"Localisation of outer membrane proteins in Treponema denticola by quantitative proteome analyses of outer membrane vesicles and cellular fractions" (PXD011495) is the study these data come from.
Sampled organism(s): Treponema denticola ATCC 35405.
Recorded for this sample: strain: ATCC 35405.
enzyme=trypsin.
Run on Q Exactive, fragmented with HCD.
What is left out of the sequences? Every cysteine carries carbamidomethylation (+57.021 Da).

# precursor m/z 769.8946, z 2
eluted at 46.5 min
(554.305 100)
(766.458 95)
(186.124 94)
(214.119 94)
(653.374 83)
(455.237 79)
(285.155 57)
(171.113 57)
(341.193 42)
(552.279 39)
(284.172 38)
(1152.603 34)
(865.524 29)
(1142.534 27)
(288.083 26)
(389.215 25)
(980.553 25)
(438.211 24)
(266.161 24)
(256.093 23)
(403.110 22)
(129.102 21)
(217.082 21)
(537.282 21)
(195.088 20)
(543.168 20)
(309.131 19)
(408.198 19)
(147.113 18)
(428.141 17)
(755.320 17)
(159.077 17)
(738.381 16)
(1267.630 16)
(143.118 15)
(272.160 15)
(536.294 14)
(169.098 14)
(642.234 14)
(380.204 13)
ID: IGTDGDDVLVVNGHK
ID confidence: secure, 99%
Chemical formula: C65H107N19O24
Calculated monoisotopic mass: 1537.7736 Da
Precursor error: +0.7 ppm
Matched intensity: 79%
Bonds covered: 12 of 14
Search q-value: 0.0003
Protein: Glyceraldehyde-3-phosphate dehydrogenase (gap, Q73MM0)
Protein positions: 62-76
Precursor neutral mass: 1537.775 Da
Ion assignments: 147.113 y1, 284.172 y2, 341.193 y3, 455.237 y4, 554.305 y5, 653.374 y6, 766.458 y7, 865.524 y8, 980.553 y9, 1152.603 y11, 1267.630 y12, 171.113 b2, 272.160 b3, 129.102 y1-H2O, 266.161 y2-H2O, 438.211 y4-NH3, 537.282 y5-NH3, 755.320 b8-H2O, 143.118 a2, 159.077 int. GT, 186.124 int. VN-CO, 195.088 int. GH, 214.119 int. VN, 217.082 int. TD, 288.083 int. DGD, 309.131 int. NGH, 403.110 int. DGDD, 408.198 int. VNGH